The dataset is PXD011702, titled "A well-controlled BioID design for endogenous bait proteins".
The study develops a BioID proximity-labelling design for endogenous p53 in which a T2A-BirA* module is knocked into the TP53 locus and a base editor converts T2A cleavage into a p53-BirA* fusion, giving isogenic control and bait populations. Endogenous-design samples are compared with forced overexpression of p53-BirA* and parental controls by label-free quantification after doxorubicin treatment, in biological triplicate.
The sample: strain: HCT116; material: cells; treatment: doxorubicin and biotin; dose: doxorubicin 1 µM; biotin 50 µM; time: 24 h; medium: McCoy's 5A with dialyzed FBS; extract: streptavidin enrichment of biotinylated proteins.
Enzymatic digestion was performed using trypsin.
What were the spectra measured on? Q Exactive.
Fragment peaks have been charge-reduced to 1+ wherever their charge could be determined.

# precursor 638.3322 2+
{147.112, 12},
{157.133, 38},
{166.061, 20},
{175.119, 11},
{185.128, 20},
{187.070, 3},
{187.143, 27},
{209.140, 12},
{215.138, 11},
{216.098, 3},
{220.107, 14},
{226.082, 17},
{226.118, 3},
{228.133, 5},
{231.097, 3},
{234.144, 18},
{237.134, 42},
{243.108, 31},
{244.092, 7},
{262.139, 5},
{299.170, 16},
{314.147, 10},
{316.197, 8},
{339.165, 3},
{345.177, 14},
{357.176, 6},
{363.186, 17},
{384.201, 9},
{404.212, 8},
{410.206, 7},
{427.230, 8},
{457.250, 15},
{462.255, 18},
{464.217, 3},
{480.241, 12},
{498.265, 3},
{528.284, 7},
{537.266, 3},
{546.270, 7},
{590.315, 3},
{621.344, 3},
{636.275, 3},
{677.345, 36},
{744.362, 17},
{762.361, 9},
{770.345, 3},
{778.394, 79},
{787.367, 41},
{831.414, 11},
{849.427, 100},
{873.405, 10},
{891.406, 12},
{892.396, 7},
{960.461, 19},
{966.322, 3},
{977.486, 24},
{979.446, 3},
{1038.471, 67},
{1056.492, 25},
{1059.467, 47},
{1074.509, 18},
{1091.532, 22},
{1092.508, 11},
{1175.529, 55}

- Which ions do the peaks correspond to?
  147.112 is y1; 157.133 is a2; 185.128 is b2; 216.098 is int. SQ; 228.133 is int. LN; 234.144 is y2; 243.108 is int. NQ; 299.170 is b3; 314.147 is int. NQA; 339.165 is int. QVE-H2O; 345.177 is y3-H2O; 357.176 is int. QVE; 363.186 is y3; 410.206 is b4-NH3; 427.230 is b4; 462.255 is y4; 480.241 is y9-H2O++; 498.265 is b5; 537.266 is y10-H2O++; 546.270 is y10++; 590.315 is y5; 677.345 is y6; 778.394 is y7; 831.414 is y8-H2O; 849.427 is y8; 960.461 is y9-NH3; 977.486 is y9; 1074.509 is y10-NH3; 1091.532 is y10

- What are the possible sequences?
  ALNQATSQVESK - secure

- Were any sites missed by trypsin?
  No missed cleavages.